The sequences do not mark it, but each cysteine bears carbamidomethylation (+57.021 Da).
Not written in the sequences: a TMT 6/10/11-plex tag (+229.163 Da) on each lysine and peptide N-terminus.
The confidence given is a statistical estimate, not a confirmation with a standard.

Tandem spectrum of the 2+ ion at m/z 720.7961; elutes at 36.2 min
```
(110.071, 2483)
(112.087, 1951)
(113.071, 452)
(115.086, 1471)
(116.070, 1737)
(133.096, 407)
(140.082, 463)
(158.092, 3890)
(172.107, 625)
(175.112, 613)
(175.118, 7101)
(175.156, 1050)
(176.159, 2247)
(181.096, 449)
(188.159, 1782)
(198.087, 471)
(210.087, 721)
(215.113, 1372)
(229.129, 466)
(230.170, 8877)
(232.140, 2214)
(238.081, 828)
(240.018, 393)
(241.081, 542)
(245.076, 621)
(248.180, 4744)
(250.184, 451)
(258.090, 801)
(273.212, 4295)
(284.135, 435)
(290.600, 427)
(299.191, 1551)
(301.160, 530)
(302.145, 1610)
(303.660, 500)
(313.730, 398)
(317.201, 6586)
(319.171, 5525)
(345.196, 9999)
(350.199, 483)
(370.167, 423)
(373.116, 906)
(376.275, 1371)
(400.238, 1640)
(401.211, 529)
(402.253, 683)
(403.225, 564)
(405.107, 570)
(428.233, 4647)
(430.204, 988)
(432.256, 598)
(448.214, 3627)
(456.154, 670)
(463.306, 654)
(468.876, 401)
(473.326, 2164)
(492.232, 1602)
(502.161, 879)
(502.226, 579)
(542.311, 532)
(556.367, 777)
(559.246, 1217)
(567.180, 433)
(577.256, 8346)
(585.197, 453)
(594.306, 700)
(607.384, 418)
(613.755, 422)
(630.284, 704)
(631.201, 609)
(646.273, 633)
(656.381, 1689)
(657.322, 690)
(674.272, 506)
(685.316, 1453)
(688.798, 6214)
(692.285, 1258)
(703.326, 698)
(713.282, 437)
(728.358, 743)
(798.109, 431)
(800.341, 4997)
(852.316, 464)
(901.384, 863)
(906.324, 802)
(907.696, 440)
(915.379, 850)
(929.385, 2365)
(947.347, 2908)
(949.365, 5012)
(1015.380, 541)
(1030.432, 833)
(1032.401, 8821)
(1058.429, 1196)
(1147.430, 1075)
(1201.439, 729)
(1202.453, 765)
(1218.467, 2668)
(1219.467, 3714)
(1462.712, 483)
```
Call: DM[+15.9949]PCDEESGR (strong)
Monoisotopic mass: 1439.5860 Da
Intensity explained: 61%
Cleavages seen: 9 of 9
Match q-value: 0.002
Stretches of unproven order: none
Ion assignments:
112.087: imm(R-NH3)
158.092: y1-NH3
175.118: y1
215.113: y2-NH3
230.170: cleaved tag
232.140: y2
301.160: y3-H2O
302.145: y3-NH3
317.201: a1
319.171: y3
345.196: b1
373.116: internal PCD
405.107: internal CDE
428.233: b2-CH4SO
430.204: y4-H2O
448.214: y4
492.232: b2
502.161: internal PCDE
559.246: y5-H2O
577.256: y5
631.201: internal PCDEE
674.272: y6-H2O
685.316: b4-CH4SO
688.798: parent-CH4SO++
692.285: y6
800.341: b5-CH4SO
852.316: y7
929.385: b6-CH4SO
949.365: y8
1032.401: y9-CH4SO
1058.429: b7-CH4SO

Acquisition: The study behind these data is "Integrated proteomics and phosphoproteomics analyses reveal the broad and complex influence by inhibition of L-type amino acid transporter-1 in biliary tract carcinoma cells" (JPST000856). The sample under study is from Homo sapiens. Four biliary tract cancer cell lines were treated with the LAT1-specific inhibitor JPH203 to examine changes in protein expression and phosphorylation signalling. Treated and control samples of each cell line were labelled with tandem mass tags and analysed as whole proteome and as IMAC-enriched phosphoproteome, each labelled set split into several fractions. Sample details: strain: KKU-213; material: biliary tract cancer cells; extract: whole proteome. The protein sample was treated with trypsin for digestion. Tandem mass spectra were obtained on Q Exactive.